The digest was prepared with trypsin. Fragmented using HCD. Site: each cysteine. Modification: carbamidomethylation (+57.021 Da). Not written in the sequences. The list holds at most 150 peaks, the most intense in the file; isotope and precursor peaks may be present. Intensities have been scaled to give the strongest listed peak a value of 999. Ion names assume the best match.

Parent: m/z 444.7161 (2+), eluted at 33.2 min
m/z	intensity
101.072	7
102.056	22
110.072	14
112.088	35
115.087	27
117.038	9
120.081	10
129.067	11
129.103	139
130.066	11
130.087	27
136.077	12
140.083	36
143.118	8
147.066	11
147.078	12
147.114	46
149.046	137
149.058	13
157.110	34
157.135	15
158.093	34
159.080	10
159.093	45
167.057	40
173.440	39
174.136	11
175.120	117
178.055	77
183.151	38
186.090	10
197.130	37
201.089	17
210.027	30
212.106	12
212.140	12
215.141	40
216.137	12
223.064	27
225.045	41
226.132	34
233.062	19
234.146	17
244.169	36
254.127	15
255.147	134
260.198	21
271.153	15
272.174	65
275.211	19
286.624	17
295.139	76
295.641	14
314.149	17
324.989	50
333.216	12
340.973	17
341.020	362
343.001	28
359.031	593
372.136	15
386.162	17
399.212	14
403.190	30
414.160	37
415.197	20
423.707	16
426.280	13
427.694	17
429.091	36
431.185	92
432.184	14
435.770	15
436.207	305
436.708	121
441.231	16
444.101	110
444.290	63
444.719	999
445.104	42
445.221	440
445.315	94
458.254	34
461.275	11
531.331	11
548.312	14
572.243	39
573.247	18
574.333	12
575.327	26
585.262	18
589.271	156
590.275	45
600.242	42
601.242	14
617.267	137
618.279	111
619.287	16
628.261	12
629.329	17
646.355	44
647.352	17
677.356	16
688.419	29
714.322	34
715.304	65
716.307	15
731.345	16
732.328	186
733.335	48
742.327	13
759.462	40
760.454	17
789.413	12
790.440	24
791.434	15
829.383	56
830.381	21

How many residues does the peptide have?
Residues: 7.

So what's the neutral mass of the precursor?
First m/z − 1.00728, then × 2: 887.418 Da.

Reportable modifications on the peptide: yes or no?
Modifications to report: none.

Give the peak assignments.
112.09 imm(R-NH3)
157.11 y1-H2O
158.09 y1-NH3
159.09 imm(W)
175.12 y1
254.13 b3-NH3
255.15 y2-NH3
271.15 b3
272.17 y2
403.19 a4
414.16 b4-NH3
431.19 b4
436.21 parent-NH3^2
436.71 parent-NH3^2+i
441.23 y3-NH3
444.72 parent^2
445.22 parent^2+i
458.25 y3
589.27 a5
590.28 a5+i
600.24 b5-NH3
601.24 b5-NH3+i
617.27 b5
618.28 y4
619.29 y4+i
714.32 b6
715.30 y6-NH3
716.31 y6-NH3+i
732.33 y6
733.34 y6+i

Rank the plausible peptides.
1) RGGCWPR | 98%

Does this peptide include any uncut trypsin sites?
Total missed: 1 (after R1).